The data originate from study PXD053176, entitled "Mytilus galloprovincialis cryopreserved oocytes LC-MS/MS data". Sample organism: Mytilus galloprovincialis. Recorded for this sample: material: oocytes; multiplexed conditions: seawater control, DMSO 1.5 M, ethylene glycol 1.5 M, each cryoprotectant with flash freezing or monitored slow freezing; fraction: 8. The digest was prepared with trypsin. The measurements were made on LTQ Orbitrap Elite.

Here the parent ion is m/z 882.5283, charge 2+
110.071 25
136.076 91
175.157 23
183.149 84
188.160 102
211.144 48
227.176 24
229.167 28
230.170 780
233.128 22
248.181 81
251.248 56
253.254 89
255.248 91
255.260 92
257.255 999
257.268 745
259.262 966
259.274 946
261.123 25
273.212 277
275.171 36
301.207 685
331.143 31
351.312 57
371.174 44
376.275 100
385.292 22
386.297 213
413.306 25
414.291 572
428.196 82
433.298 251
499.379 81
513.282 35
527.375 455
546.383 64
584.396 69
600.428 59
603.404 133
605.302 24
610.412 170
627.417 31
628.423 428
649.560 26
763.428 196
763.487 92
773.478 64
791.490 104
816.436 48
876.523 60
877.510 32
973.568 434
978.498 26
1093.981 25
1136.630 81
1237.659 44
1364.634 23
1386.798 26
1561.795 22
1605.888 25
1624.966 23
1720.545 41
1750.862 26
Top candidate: (tmt)-AILTYPLC(cam)GIGK(tmt) (medium, 75%); else none of these (very low, 25%)
Peak identities:
| m/z | ion |
|---|---|
| 136.076 | imm(Y) |
| 183.149 | PL-CO internal |
| 211.144 | PL internal |
| 227.176 | IL internal |
| 230.170 | intact tag |
| 233.128 | YP-CO internal |
| 261.123 | YP internal |
| 273.212 | a1 |
| 301.207 | b1 |
| 331.143 | LC(cam)G internal |
| 371.174 | PLC(cam) internal |
| 376.275 | y1 |
| 386.297 | a2 |
| 414.291 | b2 |
| 428.196 | PLC(cam)G internal |
| 433.298 | y2 |
| 499.379 | a3 |
| 527.375 | b3 |
| 546.383 | y3 |
| 600.428 | a4 |
| 603.404 | y4 |
| 610.412 | b4-H2O |
| 628.423 | b4 |
| 763.428 | y5 |
| 763.487 | a5 |
| 773.478 | b5-H2O |
| 791.490 | b5 |
| 876.523 | y6 |
| 973.568 | y7 |
| 1136.630 | y8 |